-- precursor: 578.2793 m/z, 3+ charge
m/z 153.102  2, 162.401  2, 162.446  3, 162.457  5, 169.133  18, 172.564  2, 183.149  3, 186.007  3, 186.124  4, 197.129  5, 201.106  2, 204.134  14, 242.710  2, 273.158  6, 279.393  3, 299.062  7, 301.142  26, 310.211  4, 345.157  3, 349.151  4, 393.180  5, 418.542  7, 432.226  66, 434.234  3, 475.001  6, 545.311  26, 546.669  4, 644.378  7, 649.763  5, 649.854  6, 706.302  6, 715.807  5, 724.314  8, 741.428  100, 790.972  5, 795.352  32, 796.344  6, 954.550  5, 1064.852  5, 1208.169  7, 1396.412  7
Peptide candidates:
  EAS(ph)PIDEAVPVLPMGK (0.90)
Precursor error: +0.4 ppm
Matched intensity: 66%
Backbone bonds with an ion: 5 of 15
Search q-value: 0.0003
Source protein: Microtubule-associated protein 1B-like (LOC113049537, A0A6P6K7B5)
Residues: 1258-1273
Precursor neutral mass: 1731.816 Da
Stretches of unproven order: E1-V9, P13-M14, G15-K16
Assignments: 169.133 int(VP-CO), 186.124 y2-H2O, 197.129 int(VP), 204.134 y2, 273.158 y5++, 310.211 int(PVL), 432.226 y4, 545.311 y5, 644.378 y6, 724.314 b7-H3PO4, 741.428 y7, 795.352 b8-H3PO4

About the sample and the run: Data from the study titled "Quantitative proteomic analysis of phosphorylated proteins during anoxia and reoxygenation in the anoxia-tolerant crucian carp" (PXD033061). Species: Carassius carassius. Experimental condition: material: brain; extract: phosphopeptides (TiO2 enrichment). Protease used: trypsin. Tandem mass spectra were obtained on Q Exactive.